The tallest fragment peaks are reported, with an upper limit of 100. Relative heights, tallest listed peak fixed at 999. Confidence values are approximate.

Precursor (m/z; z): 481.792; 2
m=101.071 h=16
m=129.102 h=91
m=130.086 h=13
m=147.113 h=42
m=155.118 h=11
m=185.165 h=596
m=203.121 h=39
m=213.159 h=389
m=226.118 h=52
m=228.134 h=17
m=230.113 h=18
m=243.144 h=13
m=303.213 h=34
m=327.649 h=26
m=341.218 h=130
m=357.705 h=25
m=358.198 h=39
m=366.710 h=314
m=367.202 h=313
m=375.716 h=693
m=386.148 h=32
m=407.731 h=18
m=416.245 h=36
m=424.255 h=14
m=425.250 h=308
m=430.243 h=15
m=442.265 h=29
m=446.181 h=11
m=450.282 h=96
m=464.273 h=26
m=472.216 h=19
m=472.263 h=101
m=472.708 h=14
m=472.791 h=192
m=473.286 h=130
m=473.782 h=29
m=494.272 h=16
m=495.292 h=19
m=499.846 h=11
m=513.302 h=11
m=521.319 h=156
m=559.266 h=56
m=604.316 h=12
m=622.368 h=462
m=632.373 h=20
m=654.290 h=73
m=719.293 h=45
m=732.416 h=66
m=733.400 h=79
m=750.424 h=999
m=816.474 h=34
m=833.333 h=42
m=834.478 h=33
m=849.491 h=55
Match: LVQTAFRK
How sure: 99%
Modified residues: none | Chemical formula: C44H75N13O11 | Bond coverage: 7 of 7 | Neutral mass: 961.569 Da | Order taken from the database: none
Peak assignments: 101.071 -> Imm-Q, 129.102 -> y1-H2O, 130.086 -> y1-NH3, 147.113 -> y1, 185.165 -> a2, 213.159 -> b2, 228.134 -> int. VQ, 230.113 -> int. QT, 303.213 -> y2, 341.218 -> b3, 366.710 -> y6-H2O++, 367.202 -> y6-NH3++, 375.716 -> y6++, 416.245 -> y7-H2O++, 424.255 -> b4-H2O, 425.250 -> y7++, 442.265 -> b4, 450.282 -> y3, 472.791 -> parent-H2O++, 495.292 -> b5-H2O, 513.302 -> b5, 521.319 -> y4, 622.368 -> y5, 732.416 -> y6-H2O, 733.400 -> y6-NH3, 750.424 -> y6, 816.474 -> b7, 849.491 -> y7

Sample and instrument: The sample: run type: standard. Note that fragmentation was by HCD. The sample consists of synthetic peptides.